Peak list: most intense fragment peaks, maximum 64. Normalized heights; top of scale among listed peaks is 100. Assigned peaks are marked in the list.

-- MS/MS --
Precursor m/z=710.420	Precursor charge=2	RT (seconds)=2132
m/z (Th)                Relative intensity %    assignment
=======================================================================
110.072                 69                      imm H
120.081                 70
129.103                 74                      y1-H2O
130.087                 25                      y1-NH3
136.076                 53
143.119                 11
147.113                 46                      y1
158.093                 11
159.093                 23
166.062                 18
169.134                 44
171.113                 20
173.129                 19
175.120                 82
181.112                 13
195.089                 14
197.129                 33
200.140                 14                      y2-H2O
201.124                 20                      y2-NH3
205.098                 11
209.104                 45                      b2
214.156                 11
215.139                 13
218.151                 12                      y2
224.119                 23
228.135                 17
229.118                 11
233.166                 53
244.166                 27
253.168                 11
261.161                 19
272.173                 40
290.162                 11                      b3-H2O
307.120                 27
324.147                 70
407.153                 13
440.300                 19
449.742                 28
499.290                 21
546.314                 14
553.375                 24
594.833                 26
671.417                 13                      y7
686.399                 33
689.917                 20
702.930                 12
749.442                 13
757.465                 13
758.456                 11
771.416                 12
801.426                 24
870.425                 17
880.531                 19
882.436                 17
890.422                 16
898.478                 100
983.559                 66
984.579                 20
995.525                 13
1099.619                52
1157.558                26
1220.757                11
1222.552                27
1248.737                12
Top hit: HAVQLLSPASVVAK (prob. 0.90)
PTMs: none; Backbone bonds with an ion: 4 of 13; Order not fixed by the main ion series: H1-A2, V3-S7, P8-V12

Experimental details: The protease here was trypsin. For these spectra the fragmentation method was HCD.